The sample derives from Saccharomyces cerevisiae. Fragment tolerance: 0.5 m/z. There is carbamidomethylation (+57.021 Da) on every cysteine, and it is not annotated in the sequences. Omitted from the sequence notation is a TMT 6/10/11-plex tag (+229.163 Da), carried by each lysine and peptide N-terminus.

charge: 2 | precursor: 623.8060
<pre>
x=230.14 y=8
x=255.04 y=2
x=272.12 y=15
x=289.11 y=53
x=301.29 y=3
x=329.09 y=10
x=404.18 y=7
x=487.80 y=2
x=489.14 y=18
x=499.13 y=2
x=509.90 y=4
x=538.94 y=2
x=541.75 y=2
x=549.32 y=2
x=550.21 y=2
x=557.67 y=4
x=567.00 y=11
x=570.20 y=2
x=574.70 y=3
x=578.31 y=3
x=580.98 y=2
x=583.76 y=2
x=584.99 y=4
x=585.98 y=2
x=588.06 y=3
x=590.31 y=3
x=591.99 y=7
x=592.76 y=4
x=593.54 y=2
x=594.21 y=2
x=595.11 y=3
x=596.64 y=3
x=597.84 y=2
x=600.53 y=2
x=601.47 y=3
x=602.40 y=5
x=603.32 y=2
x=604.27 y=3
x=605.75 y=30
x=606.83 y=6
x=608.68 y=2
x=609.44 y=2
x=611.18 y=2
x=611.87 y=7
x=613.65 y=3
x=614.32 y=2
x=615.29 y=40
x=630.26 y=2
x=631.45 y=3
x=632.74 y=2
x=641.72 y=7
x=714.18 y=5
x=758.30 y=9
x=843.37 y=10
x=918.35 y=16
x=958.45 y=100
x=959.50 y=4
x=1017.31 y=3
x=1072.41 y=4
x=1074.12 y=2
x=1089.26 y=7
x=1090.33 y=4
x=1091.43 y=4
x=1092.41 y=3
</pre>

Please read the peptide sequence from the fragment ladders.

From precursor m/z 623.8060 and charge 2+, the neutral mass comes to 1245.597 Da.

y ladder from the C-terminus, baseline water + proton = 19.018:
y2 289.11: +270.09 = a gap that could be N + R
y3 404.18: +115.07 = D
y? 758.30: +354.12 = a stretch of undetermined residues
y? 918.35: +160.05 = C(+57.02)
Taking the last y ion from MH+ leaves 328.25 = V with the terminal +229.16

b ions: N-terminus first, starting mass one proton (1.007):
b1 329.09: +328.08 = V with the terminal +229.16
b2 489.14: +160.05 = C(+57.02)
b4 714.18: +225.04 = a gap that could be P + Q
b5 843.37: +129.19 = E
b6 958.45: +115.08 = D
b7 1072.41: +113.96 = N
Remaining mass between the last b ion and MH+ - H2O: 156.18 = R

Partial sequence: VC[gap 225.04]EDNR.

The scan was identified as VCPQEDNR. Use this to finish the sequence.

PQ accounts for the 225.04 gap (calc. 225.111).
Its calculated mass is 1245.597 Da, and the precursor gives 1245.597.

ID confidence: 99%
Marked peaks:
ion	m/z
y(2) +NR	289.11
y(3) +D	404.18
y(6) +PQE	758.30
y(7) +C	918.35
b(1) +V	329.09
b(2) +C	489.14
b(4) +PQ	714.18
b(5) +E	843.37
b(6) +D	958.45
b(7) +N	1072.41
y(2)-NH3	272.12
a(1)	301.29
b(6) 13C	959.50